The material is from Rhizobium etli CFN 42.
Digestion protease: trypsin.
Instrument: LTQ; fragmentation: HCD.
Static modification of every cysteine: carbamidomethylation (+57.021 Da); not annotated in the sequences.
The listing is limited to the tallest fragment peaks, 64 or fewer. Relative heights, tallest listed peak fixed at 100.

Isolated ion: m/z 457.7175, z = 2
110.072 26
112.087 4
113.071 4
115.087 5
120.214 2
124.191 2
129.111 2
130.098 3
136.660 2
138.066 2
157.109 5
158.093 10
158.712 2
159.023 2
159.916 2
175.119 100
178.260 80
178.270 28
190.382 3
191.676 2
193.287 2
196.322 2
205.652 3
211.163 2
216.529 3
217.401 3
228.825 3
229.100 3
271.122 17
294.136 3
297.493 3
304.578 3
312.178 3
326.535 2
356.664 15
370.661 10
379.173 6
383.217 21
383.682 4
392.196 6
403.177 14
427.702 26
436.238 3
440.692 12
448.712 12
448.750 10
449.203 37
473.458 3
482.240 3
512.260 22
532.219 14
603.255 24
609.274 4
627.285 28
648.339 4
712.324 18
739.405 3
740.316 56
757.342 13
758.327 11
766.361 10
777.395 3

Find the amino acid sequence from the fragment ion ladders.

For precursor m/z 457.7175 and charge 2+: neutral mass 913.420 Da.

y-ion ladder, read starting at the C-terminus, from H2O plus a proton (19.018):
y1 175.119: +156.101 = R
y2 312.178: +137.059 = H
y3 383.217: +71.039 = A
y4 512.260: +129.043 = E
y5 627.285: +115.025 = D
Gap between the last y ion and the whole peptide (MH+): 287.14 = a gap (could be M + R, or T + W, in either order)

b ladder as read from the N-terminus, with a proton (1.007) as the base:
b? 403.177: +402.170 = a gap (residues unknown)
b? 532.219: +129.042 = E
b? 603.255: +71.036 = A
b? 740.316: +137.061 = H
Spacing between the final b ion and MH+ minus water: 156.10 = R

Putting the steps together: (287.14 Da)DEAHR. This is not a full sequence.

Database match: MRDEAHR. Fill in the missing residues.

287.14: MR, 287.142 by calculation
The whole peptide comes to 913.419 Da, against 913.420 measured.

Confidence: 0.99
Marked peaks: 110.072 imm. H; 112.087 imm. R-NH3; 157.109 y1-H2O; 158.093 y1-NH3; 175.119 y1; 271.122 b2-NH3; 312.178 y2; 370.661 b6 2+; 383.217 y3; 383.682 y6-NH3 2+; 392.196 y6 2+; 403.177 b3; 448.712 p-H2O 2+; 449.203 p-NH3 2+; 512.260 y4; 532.219 b4; 603.255 b5; 609.274 y5-H2O; 627.285 y5; 712.324 a6; 740.316 b6; 766.361 y6-NH3